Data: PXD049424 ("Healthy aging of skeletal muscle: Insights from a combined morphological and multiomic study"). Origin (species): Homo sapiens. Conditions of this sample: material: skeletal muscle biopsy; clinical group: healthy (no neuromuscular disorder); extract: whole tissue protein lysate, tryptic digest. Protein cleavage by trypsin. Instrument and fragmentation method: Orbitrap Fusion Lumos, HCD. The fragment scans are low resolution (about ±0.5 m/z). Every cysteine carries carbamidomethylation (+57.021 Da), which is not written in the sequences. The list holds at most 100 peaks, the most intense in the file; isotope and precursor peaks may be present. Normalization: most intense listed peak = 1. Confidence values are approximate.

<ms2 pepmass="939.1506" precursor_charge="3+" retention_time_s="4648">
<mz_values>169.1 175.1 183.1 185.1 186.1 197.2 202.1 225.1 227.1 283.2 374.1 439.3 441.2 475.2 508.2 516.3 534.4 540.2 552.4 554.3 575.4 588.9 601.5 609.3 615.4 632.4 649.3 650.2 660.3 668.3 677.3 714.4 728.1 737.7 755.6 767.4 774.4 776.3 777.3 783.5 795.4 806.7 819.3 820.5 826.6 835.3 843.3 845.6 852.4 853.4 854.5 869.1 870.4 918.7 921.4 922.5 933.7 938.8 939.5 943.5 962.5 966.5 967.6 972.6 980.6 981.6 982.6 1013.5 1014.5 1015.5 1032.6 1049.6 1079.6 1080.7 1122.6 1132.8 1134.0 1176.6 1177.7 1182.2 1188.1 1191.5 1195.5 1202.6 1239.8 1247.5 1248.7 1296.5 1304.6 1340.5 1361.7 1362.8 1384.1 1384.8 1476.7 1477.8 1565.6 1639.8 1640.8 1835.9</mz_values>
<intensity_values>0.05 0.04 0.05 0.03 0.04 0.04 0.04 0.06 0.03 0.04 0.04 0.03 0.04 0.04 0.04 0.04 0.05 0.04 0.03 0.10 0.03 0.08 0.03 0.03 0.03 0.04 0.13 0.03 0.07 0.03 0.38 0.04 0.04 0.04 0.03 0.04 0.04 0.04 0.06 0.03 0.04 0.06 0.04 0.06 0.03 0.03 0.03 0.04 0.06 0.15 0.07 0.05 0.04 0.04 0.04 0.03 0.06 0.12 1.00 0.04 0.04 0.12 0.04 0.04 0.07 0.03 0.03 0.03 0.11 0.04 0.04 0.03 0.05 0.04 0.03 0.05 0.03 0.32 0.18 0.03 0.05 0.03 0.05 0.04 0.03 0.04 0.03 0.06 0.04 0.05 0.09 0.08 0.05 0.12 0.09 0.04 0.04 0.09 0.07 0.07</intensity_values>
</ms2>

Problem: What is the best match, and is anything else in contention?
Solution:
* HSITLGWGKPVYDGGAPIIGYVVEMR (confidence 0.90)

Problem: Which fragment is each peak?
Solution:
ion	m/z
y10 or b11	1176.6
y7	853.4
y8	966.5
y14	1476.7
y15 or b16	1639.8
y13	1361.7
b11^2+ or y10^2+	588.9
y13 iso1	1362.8
b9	980.6
y7 iso1	854.5
y17	1835.9
b2	225.1
b7-H2O	777.3
b8	852.4
b17^2+	869.1
y9	1079.6
y8 iso1	967.6
b13^2+	728.1
y17^2+	918.7
y9 iso1	1080.7
b9-H2O	962.5
y12	1304.6
y16^2+	870.4
a7	767.4
y4-H2O	516.3
y14 iso1	1477.8
y1	175.1
b7	795.4
b23-H2O^2+	1182.2
b4	439.3
y23^2+	1239.8
b6	609.3
b5	552.4
b9 iso1	981.6
y18^2+	982.6